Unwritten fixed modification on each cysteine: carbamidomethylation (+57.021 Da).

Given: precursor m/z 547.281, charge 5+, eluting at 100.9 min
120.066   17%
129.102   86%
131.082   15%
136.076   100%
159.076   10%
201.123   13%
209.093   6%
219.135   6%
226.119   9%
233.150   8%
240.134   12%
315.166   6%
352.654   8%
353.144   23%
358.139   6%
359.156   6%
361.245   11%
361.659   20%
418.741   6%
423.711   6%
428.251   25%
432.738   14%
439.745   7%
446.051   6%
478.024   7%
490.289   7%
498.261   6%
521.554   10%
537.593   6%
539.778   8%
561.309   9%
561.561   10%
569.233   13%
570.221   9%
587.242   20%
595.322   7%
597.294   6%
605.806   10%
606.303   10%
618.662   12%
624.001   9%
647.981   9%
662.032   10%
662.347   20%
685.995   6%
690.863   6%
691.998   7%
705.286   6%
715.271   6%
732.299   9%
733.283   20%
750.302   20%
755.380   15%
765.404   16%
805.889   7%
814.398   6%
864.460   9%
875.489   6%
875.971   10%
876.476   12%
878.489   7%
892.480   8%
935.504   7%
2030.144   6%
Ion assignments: y1 +T 120.066 | y2 +L 233.150 | y3 +K 361.245 | y4 +E 490.289 | y8 875.489 | y17^2 935.504 | y17^3 624.001 | b3 +DKD 359.156 | b6 +GNG 587.242 | b7 +Y 750.302 | b15^2 814.398 | b2-H2O 226.119 | b6-H2O 569.233 | b6-NH3 570.221 | b7-H2O 732.299 | b7-NH3 733.283 | b15-NH3^2 805.889 | GEK internal 315.166 | LGEK internal 428.251 | imm(Y) 136.076
Proposed peptide: DKDGNGYISAAELRHVMTNLGEKLT - 0.90
Calculated mass: 2731.3599 Da; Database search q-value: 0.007; Neutral mass: 2731.369 Da; Residues the ladder does not order: D1-D3, G4-G6, S9-H15, V16-M17, T18-G21

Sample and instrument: The enzyme used for digestion was Asp-N. Fragmentation by HCD; spectra measured on Orbitrap Exploris 480.